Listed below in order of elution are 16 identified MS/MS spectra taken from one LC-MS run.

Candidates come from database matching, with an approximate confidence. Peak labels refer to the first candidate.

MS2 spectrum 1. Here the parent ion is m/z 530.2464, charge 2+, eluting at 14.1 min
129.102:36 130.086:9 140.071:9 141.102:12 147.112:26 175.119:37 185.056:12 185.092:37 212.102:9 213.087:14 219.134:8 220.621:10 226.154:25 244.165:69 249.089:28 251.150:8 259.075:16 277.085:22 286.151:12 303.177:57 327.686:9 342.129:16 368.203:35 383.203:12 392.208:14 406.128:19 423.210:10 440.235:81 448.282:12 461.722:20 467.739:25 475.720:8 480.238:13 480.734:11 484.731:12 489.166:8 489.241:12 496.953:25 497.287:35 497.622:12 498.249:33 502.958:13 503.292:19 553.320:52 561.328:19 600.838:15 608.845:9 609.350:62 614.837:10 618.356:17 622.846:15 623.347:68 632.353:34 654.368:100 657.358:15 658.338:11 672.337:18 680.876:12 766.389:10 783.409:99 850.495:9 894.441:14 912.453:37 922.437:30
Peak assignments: 175.12 y1 +R, 303.18 y2 +Q, 440.24 y3 +H, 553.32 y4 +L, 654.37 y5 +T, 327.69 y5^2, 783.41 y6 +E, 392.21 y6^2, 912.45 y7 +E, 277.09 b2 +M[Oxidation]E, 406.13 b3 +E, 286.15 y2-17, 423.21 y3-17, 766.39 y6-17, 383.20 y6-18^2, 894.44 y7-18, 213.09 b2-64, 259.08 b2-18, 342.13 b3-64, 489.17 b4-18, 249.09 a2, 498.25 p-64^2, 251.15 internal-LH
Hits: {"M[Oxidation]EETLHQR": "99%"}
Matched intensity: 45% | Bond coverage: 7 of 7 | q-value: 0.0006 | Observed mass: 1058.478 Da

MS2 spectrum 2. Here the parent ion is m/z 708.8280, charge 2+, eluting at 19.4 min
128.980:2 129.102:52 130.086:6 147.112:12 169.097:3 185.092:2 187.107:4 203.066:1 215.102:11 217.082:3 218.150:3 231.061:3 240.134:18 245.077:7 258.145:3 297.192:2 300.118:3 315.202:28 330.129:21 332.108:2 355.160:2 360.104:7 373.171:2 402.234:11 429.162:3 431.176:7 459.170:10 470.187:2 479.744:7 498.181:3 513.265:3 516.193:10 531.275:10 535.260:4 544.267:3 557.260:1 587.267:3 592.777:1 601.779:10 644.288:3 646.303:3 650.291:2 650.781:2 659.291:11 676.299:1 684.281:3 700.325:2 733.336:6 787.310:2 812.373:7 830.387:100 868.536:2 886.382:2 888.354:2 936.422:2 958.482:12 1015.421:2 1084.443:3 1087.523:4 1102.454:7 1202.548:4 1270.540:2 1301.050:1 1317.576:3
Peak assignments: 147.11 y1 +K, 218.15 y2 +A, 315.20 y3 +P, 402.23 y4 +S, 531.28 y5 +E, 646.30 y6 +D, 733.34 y7 +S, 830.39 y8 +P, 958.48 y9 +K, 479.74 y9^2, 1087.52 y10 +E, 544.27 y10^2, 1202.55 y11 +D, 601.78 y11^2, 1317.58 y12 +D, 659.29 y12^2, 215.10 b2 +VD, 330.13 b3 +D, 459.17 b4 +E, 587.27 b5 +K, 886.38 b8 +PSD, 1015.42 b9 +E, 1102.45 b10 +S, 1270.54 b12 +PA, 129.10 y1-18, 130.09 y1-17, 297.19 y3-18, 513.27 y5-18, 812.37 y8-18, 535.26 y10-18^2, 592.78 y11-18^2, 650.29 y12-18^2, 650.78 y12-17^2, 1084.44 b10-18, 187.11 a2, 431.18 a4, 169.10 internal-PA, 185.09 internal-PS, 203.07 internal-SD, 217.08 internal-ES, 231.06 internal-DD, 240.13 internal-EK-18, 245.08 internal-DE, 258.15 internal-EK, 300.12 internal-PSD, 332.11 internal-SDE, 355.16 internal-DEK-18, 360.10 internal-DDE, 373.17 internal-DEK, 429.16 internal-PSDE, 516.19 internal-PSDES
Hits: {"VDDEKPSDESPAK": "99%"}
Matched intensity: 94% | Bond coverage: 12 of 12 | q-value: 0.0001 | Observed mass: 1415.641 Da

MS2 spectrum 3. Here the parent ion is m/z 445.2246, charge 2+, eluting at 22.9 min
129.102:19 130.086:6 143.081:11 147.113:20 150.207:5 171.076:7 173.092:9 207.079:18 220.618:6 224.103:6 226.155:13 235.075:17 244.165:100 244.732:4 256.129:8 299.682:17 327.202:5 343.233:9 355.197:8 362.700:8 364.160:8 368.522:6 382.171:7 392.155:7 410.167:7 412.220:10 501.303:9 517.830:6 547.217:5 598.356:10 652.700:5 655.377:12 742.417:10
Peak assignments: 147.11 y1 +K, 244.17 y2 +P, 343.23 y3 +V, 501.30 y5 +SA, 598.36 y6 +P, 299.68 y6^2, 655.38 y7 +G, 235.08 b2 +M[Oxidation]S, 547.22 b6, 129.10 y1-18, 130.09 y1-17, 226.16 y2-18, 362.70 y8-18^2, 171.08 b2-64, 207.08 a2, 256.13 internal-PSA, 355.20 internal-PSAV
Hits: {"M[Oxidation]SGPSAVPK": "99%"}
Matched intensity: 72% | Bond coverage: 6 of 8 | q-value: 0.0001 | Observed mass: 888.435 Da

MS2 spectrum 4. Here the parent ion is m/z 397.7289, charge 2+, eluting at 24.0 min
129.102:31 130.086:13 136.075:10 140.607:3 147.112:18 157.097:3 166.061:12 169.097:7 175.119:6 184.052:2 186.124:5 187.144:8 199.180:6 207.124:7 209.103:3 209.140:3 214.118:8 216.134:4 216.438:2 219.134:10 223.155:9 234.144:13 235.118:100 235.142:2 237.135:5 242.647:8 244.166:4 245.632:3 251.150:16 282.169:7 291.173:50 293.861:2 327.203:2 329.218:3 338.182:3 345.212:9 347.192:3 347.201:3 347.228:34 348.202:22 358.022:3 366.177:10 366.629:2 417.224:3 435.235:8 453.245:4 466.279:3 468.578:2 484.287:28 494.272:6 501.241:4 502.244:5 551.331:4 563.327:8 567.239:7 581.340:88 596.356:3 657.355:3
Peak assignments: 147.11 y1 +K, 234.14 y2 +S, 347.23 y3 +L, 484.29 y4 +H, 242.65 y4^2, 581.34 y5 +P, 291.17 y5^2, 214.12 b3 +GGV, 129.10 y1-18, 130.09 y1-17, 216.13 y2-18, 329.22 y3-18, 466.28 y4-18, 563.33 y5-18, 282.17 y5-18^2, 186.12 a3, 157.10 internal-GV, 207.12 internal-PH-28, 223.16 internal-HL-28, 235.12 internal-PH, 251.15 internal-HL, 338.18 internal-HLS, 348.20 internal-PHL, 435.24 internal-PHLS
Hits: {"GGVPHLSK": "98%"}
Matched intensity: 75% | Bond coverage: 5 of 7 | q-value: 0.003 | Observed mass: 793.443 Da

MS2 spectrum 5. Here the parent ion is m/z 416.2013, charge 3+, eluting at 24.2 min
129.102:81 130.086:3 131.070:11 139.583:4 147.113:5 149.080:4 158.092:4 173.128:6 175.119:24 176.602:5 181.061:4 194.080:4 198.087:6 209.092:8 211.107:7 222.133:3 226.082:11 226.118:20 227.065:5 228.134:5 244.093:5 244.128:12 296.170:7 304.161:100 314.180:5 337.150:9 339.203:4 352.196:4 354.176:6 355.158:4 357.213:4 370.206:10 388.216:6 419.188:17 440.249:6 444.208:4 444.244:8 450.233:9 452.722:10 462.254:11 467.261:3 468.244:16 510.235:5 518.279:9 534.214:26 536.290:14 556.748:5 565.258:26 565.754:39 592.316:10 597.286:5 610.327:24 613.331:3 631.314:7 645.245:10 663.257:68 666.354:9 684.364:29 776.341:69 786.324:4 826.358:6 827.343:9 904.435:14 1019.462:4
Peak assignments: 175.12 y1 +R, 304.16 y2 +E, 419.19 y3 +D, 534.21 y4 +D, 663.26 y5 +E, 776.34 y6 +L, 904.44 y7 +K, 452.72 y7^2, 1019.46 y8 +D, 510.24 y8^2, 228.13 b2 +VQ, 158.09 y1-17, 645.25 y5-18, 444.21 y7-17^2, 565.26 y9-18^2, 565.75 y9-17^2, 211.11 b2-17, 244.09 internal-QD, 244.13 internal-DK, 357.21 internal-DKL
Hits: {"VQDKLEDDER": "99%"}
Matched intensity: 52% | Bond coverage: 8 of 9 | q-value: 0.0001 | Observed mass: 1245.582 Da

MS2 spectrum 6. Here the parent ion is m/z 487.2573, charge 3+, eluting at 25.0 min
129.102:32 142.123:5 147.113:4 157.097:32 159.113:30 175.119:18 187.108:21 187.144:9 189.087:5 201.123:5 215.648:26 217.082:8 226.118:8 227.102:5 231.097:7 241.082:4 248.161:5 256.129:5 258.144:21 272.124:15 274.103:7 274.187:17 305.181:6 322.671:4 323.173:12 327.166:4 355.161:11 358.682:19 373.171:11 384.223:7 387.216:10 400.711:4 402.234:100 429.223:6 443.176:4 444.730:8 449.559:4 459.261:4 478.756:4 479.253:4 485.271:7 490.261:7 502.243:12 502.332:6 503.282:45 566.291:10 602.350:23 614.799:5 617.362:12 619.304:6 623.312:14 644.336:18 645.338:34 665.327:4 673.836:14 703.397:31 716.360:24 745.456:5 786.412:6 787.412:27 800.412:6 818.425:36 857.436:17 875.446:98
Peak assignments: 175.12 y1 +R, 215.65 y3^2 +VR, 387.22 y6^2 +VED, 444.73 y7^2 +D, 502.24 y8^2 +D, 566.29 y9^2 +K, 623.31 y10^2 +N, 673.84 y11^2 +T, 449.56 y11^3, 614.80 y10-17^2, 665.33 y11-17^2, 187.14 a2
Hits: {"LTNKDDVEDVRR": "90%"}
Matched intensity: 14% | Bond coverage: 8 of 11 | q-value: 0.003 | Observed mass: 1458.750 Da

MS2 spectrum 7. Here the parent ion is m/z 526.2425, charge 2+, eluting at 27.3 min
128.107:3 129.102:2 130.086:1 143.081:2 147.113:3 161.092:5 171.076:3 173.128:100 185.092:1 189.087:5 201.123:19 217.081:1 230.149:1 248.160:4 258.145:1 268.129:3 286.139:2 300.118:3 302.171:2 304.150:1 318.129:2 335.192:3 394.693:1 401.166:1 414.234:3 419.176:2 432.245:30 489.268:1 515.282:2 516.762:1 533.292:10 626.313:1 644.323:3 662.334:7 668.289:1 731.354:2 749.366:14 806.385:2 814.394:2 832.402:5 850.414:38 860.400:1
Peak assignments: 147.11 y1 +K, 189.09 b2 +ST, 318.13 b3 +E, 419.18 b4 +T, 129.10 y1-18, 130.09 y1-17, 258.15 y2-18, 171.08 b2-18, 300.12 b3-18, 401.17 b4-18, 161.09 a2
Hits: {"STETEDLEK": "90%"}
Matched intensity: 10% | Bond coverage: 4 of 8 | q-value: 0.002 | Observed mass: 1050.470 Da

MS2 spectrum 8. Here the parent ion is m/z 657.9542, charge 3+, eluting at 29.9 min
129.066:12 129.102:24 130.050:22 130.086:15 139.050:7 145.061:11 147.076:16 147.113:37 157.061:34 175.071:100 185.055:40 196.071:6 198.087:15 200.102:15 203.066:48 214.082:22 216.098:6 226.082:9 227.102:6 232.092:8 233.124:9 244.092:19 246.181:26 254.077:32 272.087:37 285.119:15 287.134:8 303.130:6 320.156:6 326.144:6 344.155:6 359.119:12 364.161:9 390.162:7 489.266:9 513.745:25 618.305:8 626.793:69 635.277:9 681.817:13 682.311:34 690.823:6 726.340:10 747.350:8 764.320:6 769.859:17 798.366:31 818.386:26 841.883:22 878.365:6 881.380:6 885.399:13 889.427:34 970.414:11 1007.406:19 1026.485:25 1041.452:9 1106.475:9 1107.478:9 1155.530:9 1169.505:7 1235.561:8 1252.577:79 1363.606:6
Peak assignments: 147.11 y1 +K, 246.18 y2 +V, 489.27 y4 +NE, 618.31 y5 +E, 747.35 y6 +E, 818.39 y7 +A, 889.43 y8 +A, 1026.49 y9 +H, 513.75 y9^2, 1155.53 y10 +E, 1252.58 y11 +P, 626.79 y11^2, 690.82 y12^2 +Q, 726.34 y13^2 +A, 769.86 y14^2 +S, 798.37 y15^2 +G, 841.88 y16^2 +S, 885.40 y17^2 +S, 203.07 b2 +DS, 129.10 y1-18, 130.09 y1-17, 1235.56 y11-17, 1363.61 y12-17, 681.82 y12-18^2, 682.31 y12-17^2, 185.06 b2-18, 272.09 b3-18, 359.12 b4-18, 175.07 a2, 145.06 internal-SG, 198.09 internal-GSA-18, 200.10 internal-AQ, 214.08 internal-SSG-18, 216.10 internal-GSA, 226.08 internal-EN-18, 227.10 internal-PE, 232.09 internal-SSG, 244.09 internal-EN, 287.13 internal-SAQ, 303.13 internal-SGSA, 344.16 internal-GSAQ, 364.16 internal-PEH, 635.28 internal-PEHAAE
Hits: {"DSSSGSAQPEHAAEENEVK": "99%"}
Matched intensity: 79% | Bond coverage: 16 of 18 | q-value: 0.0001 | Observed mass: 1970.841 Da

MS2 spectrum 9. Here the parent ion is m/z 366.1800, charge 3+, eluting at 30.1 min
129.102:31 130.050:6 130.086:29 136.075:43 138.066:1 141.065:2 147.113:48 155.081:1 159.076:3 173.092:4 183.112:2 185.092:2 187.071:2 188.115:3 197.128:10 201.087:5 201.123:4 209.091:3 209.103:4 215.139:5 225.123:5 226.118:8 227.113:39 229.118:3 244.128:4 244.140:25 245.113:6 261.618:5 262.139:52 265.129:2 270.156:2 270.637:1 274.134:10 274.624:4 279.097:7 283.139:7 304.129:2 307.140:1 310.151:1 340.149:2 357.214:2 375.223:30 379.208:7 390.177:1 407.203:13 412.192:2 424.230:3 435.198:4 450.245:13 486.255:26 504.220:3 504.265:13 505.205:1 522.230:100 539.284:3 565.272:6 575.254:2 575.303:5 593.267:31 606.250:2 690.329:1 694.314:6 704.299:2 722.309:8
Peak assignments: 147.11 y1 +K, 262.14 y2 +D, 375.22 y3 +L, 188.12 y3^2, 504.27 y4 +E, 575.30 y5 +A, 690.33 y6 +D, 244.14 b2 +SR, 407.20 b3 +Y, 522.23 b4 +D, 261.62 b4^2, 593.27 b5 +A, 722.31 b6 +E, 129.10 y1-18, 130.09 y1-17, 244.13 y2-18, 245.11 y2-17, 357.21 y3-18, 486.26 y4-18, 227.11 b2-17, 390.18 b3-17, 504.22 b4-18, 505.21 b4-17, 575.25 b5-18, 704.30 b6-18, 379.21 a3, 565.27 a5, 694.31 a6, 159.08 internal-DA-28, 173.09 internal-AE-28, 187.07 internal-DA, 201.09 internal-AE, 201.12 internal-LD-28, 229.12 internal-LD, 279.10 internal-YD, 435.20 internal-RYD, 136.08 Y immonium
Hits: {"SRYDAELDK": "99%"}
Matched intensity: 85% | Bond coverage: 7 of 8 | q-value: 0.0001 | Observed mass: 1095.518 Da

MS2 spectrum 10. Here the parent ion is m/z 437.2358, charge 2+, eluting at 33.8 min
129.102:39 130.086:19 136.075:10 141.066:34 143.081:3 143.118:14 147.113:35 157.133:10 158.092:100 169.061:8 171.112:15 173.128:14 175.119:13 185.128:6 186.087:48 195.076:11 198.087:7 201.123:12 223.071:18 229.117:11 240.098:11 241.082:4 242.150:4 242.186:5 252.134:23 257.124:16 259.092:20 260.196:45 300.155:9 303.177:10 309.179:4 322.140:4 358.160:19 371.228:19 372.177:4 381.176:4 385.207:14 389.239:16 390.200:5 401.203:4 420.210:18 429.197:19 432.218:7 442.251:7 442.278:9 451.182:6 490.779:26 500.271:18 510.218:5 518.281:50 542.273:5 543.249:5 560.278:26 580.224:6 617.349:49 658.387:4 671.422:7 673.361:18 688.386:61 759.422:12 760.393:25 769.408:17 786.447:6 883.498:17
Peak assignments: 147.11 y1 +K, 260.20 y2 +L, 389.24 y3 +E, 518.28 y4 +E, 617.35 y5 +V, 309.18 y5^2, 688.39 y6 +A, 759.42 y7 +A, 186.09 b2 +NA, 257.12 b3 +A, 129.10 y1-18, 130.09 y1-17, 242.19 y2-18, 371.23 y3-18, 500.27 y4-18, 169.06 b2-17, 240.10 b3-17, 158.09 a2, 143.08 internal-AA, 143.12 internal-AV-28, 171.11 internal-AV, 201.12 internal-VE-28, 229.12 internal-VE, 241.08 internal-EE-18, 242.15 internal-AAV, 259.09 internal-EE, 300.16 internal-AVE, 358.16 internal-VEE, 372.18 internal-EEL, 429.20 internal-AVEE
Hits: {"NAAVEELK": "99%"}
Matched intensity: 63% | Bond coverage: 7 of 7 | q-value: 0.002 | Observed mass: 872.457 Da

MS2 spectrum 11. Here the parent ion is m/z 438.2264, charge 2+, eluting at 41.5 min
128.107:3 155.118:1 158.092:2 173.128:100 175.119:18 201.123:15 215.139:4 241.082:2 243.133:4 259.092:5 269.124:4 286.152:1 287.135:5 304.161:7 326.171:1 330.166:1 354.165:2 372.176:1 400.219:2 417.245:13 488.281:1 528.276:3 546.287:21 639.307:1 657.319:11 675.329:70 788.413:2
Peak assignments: 175.12 y1 +R, 304.16 y2 +E, 417.25 y3 +I, 546.29 y4 +E, 675.33 y5 +E, 788.41 y6 +L, 201.12 b2 +SL, 330.17 b3 +E, 158.09 y1-17, 286.15 y2-18, 287.14 y2-17, 400.22 y3-17, 528.28 y4-18, 657.32 y5-18, 173.13 a2, 215.14 internal-LE-28, 241.08 internal-EE-18, 243.13 internal-LE, 259.09 internal-EE, 354.17 internal-LEE-18, 372.18 internal-LEE
Hits: {"SLEEIER": "90%", "SLEELER": "10%"}
Matched intensity: 96% | Bond coverage: 6 of 6 | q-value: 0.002 | Observed mass: 874.438 Da

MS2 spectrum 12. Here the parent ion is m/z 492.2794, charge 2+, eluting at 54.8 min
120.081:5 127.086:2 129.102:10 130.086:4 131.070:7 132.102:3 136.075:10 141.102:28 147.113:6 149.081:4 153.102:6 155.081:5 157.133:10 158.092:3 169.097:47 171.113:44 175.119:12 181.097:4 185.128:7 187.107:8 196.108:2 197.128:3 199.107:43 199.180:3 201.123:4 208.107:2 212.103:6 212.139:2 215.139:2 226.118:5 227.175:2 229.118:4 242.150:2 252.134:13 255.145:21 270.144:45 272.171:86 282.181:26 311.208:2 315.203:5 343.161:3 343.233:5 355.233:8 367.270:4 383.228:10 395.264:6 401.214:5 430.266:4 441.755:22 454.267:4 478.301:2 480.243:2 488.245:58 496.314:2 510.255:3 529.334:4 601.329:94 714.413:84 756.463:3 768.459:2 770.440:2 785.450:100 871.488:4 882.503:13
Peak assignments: 175.12 y1 +R, 272.17 y2 +P, 401.21 y3 +E, 488.25 y4 +S, 601.33 y5 +L, 714.41 y6 +L, 785.45 y7 +A, 882.50 y8 +P, 441.76 y8^2, 199.11 b2 +TP, 270.14 b3 +A, 383.23 b4 +L, 496.31 b5 +L, 158.09 y1-17, 255.15 y2-17, 181.10 b2-18, 252.13 b3-18, 478.30 b5-18, 171.11 a2, 242.15 a3, 355.23 a4, 141.10 internal-PA-28, 157.13 internal-AL-28, 169.10 internal-PA, 185.13 internal-AL, 199.18 internal-LL-28, 201.12 internal-LS, 227.18 internal-LL, 282.18 internal-PAL, 395.26 internal-PALL
Hits: {"TPALLSEPR": "99%"}
Matched intensity: 85% | Bond coverage: 8 of 8 | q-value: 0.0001 | Observed mass: 982.544 Da

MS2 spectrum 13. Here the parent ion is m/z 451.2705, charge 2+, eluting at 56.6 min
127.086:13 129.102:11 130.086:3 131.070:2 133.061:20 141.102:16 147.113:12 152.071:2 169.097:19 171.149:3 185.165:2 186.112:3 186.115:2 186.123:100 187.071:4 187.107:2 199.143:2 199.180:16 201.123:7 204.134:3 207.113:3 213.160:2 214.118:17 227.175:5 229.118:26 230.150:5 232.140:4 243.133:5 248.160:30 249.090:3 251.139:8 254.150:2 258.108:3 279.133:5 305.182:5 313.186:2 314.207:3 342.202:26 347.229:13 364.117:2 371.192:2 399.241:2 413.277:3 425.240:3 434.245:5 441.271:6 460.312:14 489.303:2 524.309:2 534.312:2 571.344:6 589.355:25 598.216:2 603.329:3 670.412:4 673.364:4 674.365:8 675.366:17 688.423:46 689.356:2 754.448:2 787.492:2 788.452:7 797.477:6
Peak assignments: 147.11 y1 +K, 248.16 y2 +T, 347.23 y3 +V, 460.31 y4 +L, 589.36 y5 +E, 688.42 y6 +V, 787.49 y7 +V, 214.12 b2 +NV, 313.19 b3 +V, 129.10 y1-18, 130.09 y1-17, 230.15 y2-18, 571.34 y5-18, 670.41 y6-18, 186.12 a2, 171.15 internal-VV-28, 185.17 internal-LV-28, 199.14 internal-VV, 201.12 internal-VT, 213.16 internal-LV, 229.12 internal-VE, 243.13 internal-EL, 314.21 internal-LVT, 342.20 internal-VEL, 441.27 internal-VVEL
Hits: {"NVVELVTK": "99%"}
Matched intensity: 63% | Bond coverage: 7 of 7 | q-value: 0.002 | Observed mass: 900.526 Da

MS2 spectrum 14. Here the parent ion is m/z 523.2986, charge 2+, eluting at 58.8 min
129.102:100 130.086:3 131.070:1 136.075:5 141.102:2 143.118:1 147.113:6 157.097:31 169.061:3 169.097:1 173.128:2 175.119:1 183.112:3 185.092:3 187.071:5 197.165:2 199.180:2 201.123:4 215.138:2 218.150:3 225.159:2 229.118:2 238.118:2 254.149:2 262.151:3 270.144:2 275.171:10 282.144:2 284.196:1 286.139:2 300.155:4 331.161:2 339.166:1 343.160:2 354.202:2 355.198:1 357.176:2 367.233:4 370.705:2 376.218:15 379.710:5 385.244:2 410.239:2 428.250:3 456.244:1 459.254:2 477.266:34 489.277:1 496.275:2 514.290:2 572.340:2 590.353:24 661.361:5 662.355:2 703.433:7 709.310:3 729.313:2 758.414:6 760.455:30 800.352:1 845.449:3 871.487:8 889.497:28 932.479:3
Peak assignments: 147.11 y1 +K, 218.15 y2 +A, 275.17 y3 +G, 376.22 y4 +T, 477.27 y5 +T, 590.35 y6 +I, 703.43 y7 +L, 760.46 y8 +G, 889.50 y9 +E, 157.10 b2 +GV, 286.14 b3 +E, 343.16 b4 +G, 456.24 b5 +L, 130.09 y1-17, 201.12 y2-17, 459.25 y5-18, 572.34 y6-18, 871.49 y9-18, 129.10 a2, 428.25 a5, 514.29 p-18^2, 169.06 internal-EG-18, 187.07 internal-EG, 215.14 internal-IT, 229.12 internal-VE, 282.14 internal-EGL-18, 284.20 internal-GLI, 300.16 internal-EGL, 331.16 internal-TTGA, 385.24 internal-GLIT
Hits: {"GVEGLITTGAK": "99%"}
Matched intensity: 81% | Bond coverage: 9 of 10 | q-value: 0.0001 | Observed mass: 1044.583 Da

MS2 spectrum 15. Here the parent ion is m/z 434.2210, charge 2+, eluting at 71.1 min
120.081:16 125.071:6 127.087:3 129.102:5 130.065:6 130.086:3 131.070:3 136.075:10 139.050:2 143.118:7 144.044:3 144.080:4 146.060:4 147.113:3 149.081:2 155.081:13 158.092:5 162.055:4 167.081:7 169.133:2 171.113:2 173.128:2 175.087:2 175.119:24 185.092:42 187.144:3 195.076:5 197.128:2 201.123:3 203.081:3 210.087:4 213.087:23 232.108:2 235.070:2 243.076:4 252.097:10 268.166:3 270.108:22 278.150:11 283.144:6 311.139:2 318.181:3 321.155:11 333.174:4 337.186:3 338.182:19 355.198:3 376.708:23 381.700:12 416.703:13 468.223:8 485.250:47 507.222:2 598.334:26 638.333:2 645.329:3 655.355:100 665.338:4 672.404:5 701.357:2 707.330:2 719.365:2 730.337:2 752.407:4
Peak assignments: 175.12 y1 +R, 338.18 y2 +Y, 485.25 y3 +F, 598.33 y4 +L, 655.36 y5 +G, 752.41 y6 +P, 376.71 y6^2, 213.09 b2 +DP, 270.11 b3 +G, 158.09 y1-17, 321.16 y2-17, 468.22 y3-17, 638.33 y5-17, 195.08 b2-18, 252.10 b3-18, 185.09 a2, 127.09 internal-PG-28, 143.12 internal-GL-28, 155.08 internal-PG, 171.11 internal-GL, 268.17 internal-PGL, 283.14 internal-FY-28, 311.14 internal-FY, 318.18 internal-GLF, 120.08 F immonium, 136.08 Y immonium
Hits: {"DPGLFYR": "99%"}
Matched intensity: 74% | Bond coverage: 6 of 6 | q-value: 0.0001 | Observed mass: 866.427 Da

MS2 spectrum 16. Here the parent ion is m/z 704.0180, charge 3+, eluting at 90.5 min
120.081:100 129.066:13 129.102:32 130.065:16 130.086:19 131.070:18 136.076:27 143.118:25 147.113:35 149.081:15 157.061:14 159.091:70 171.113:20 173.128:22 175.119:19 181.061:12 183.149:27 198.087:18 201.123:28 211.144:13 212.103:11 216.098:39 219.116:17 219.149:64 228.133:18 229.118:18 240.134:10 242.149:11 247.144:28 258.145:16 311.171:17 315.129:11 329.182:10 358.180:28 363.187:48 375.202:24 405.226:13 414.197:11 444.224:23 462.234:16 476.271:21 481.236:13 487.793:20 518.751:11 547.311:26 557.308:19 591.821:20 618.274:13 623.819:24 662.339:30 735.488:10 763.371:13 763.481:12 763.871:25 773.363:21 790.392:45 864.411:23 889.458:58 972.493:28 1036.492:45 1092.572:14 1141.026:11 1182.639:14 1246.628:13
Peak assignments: 147.11 y1 +K, 363.19 y3 +SE, 476.27 y4 +I, 547.31 y5 +A, 790.39 y7 +QD, 889.46 y8 +V, 1036.49 y9 +M[Oxidation], 518.75 y9^2, 1246.63 y11 +PL, 623.82 y11^2, 247.14 b2 +FV, 375.20 b3 +Q, 462.23 b4 +S, 864.41 b8, 129.10 y1-18, 130.09 y1-17, 258.15 y2-18, 773.36 y7-17, 972.49 y9-64, 1182.64 y11-64, 591.82 y11-64^2, 444.22 b4-18, 557.31 b5-18, 219.15 a2, 173.13 internal-SI-28, 183.15 internal-PL-28, 198.09 internal-QS-18, 201.12 internal-SI, 211.14 internal-PL, 216.10 internal-QS, 228.13 internal-VQ, 311.17 internal-QSI-18, 315.13 internal-QDA, 329.18 internal-QSI, 358.18 internal-PLM[Oxidation], 414.20 internal-VQDA, 120.08 F immonium
Hits: {"FVQSISSDPLM[Oxidation]VQDAISEK": "99%"}
Matched intensity: 67% | Bond coverage: 11 of 18 | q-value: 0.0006 | Observed mass: 2109.032 Da

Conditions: Sample origin: Marchantia polymorpha. Proteins were subjected to digestion with trypsin. Spectra were recorded on Orbitrap Exploris 480 using HCD fragmentation.